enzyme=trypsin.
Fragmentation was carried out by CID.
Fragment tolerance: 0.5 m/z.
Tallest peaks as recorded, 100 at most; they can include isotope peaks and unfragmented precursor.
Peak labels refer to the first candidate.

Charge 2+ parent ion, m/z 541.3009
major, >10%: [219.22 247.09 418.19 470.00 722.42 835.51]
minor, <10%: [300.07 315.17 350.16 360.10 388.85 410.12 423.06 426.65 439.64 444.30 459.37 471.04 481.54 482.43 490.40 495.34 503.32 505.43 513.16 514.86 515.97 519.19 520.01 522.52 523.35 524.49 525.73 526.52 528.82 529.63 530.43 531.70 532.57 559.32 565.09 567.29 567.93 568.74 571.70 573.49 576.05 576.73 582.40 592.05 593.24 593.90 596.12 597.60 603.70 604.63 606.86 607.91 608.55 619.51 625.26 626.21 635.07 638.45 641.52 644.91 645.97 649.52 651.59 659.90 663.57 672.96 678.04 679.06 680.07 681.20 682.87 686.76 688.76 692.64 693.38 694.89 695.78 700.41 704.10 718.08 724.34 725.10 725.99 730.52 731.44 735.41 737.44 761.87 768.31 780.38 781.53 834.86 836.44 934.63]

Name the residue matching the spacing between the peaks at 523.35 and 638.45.
Observed difference: 115.10. Matching residue: aspartate (D). Residue mass: 115.03.

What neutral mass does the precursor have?
The m/z less the proton mass (1.00728), all multiplied by 2, is 1080.587 Da.

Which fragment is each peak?
444.30: y4+, 559.32: y5+, 722.42: y6+, 835.51: y7+, 418.19: y7++, 247.09: b2+, 523.35: b4+, 638.45: b5+, 219.22: a2+, 495.34: a4+, 524.49: b4+ iso1, 836.44: y7+ iso1

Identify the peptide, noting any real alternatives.
FVIYDPISK
ID confidence: confident, 99%

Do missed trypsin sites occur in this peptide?
Missed cleavages: none.

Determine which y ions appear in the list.
y4, y5, y6 and y7.

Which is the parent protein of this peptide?
EGF-like domain-containing protein (A0A8W8M842), residues 434 to 442; it is shared, with other genes numbering 1.

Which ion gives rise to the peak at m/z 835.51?
What appears at m/z 835.51 is y7+, namely the last 7 residues (IYDPISK), charge 1+.